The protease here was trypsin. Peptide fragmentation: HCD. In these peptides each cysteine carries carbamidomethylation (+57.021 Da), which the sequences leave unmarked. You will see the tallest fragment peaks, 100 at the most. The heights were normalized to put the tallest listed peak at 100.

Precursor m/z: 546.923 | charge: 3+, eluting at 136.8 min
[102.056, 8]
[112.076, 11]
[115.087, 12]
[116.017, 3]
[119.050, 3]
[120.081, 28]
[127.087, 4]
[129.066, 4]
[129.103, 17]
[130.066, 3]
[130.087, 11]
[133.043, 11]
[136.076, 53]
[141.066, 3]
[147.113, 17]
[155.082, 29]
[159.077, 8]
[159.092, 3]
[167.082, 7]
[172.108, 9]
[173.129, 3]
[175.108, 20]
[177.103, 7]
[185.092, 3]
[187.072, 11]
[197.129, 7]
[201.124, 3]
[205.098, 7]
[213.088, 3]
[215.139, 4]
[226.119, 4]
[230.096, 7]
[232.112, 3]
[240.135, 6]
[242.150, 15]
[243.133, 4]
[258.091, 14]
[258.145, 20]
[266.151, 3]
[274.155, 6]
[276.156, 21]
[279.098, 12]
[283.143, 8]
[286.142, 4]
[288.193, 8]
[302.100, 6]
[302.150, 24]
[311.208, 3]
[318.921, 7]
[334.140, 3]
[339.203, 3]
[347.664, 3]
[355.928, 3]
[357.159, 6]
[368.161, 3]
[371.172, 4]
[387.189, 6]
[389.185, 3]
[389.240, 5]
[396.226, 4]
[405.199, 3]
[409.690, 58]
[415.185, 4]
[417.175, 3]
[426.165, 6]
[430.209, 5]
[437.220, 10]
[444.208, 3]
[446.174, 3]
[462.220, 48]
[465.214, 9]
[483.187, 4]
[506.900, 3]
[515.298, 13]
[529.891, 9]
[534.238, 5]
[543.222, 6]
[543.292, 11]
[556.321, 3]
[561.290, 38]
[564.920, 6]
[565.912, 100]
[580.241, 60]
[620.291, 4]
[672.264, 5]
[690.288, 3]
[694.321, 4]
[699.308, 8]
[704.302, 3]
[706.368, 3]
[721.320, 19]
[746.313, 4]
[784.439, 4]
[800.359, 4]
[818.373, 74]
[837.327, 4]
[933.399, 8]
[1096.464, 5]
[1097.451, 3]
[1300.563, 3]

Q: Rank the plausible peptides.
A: AGLPGFYDPCVGEEK (prob. 99%)

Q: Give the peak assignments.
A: {"y7": 818.37, "internal-PGFYD": 580.24, "y7^2": 409.69, "Imm-Y": 136.08, "y4": 462.22, "y5": 561.29, "internal-PG": 155.08, "Imm-F": 120.08, "internal-PGF": 302.15, "y2": 276.16, "y2-H2O": 258.15, "y6": 721.32, "y1": 147.11, "y1-H2O": 129.10, "b3": 242.15, "internal-PC": 258.09, "a6": 515.30, "internal-YD": 279.10, "b6": 543.29, "internal-GE": 187.07, "y1-NH3": 130.09, "Imm-C(cam)": 133.04, "internal-PGFY": 465.21, "y12^2": 699.31, "y8": 933.40, "internal-GE-CO": 159.08, "Imm-E": 102.06, "internal-GF-CO": 177.10, "internal-PC-CO": 230.10, "internal-GF": 205.10, "internal-PCVGE": 543.22, "internal-FYD": 426.17, "internal-PCV": 357.16, "y3-H2O": 387.19, "y9": 1096.46, "internal-PCVGEE": 672.26, "b2": 129.07, "internal-VGEE": 415.19, "internal-PG-CO": 127.09, "internal-GFYD": 483.19, "internal-VGE": 286.14, "b5": 396.23, "y7-H2O": 800.36, "y11": 1300.56, "internal-DP-CO": 185.09, "y3": 405.20, "a4": 311.21, "b4": 339.20, "internal-DP": 213.09, "y4-H2O": 444.21, "internal-GFY": 368.16, "internal-CVGE": 446.17}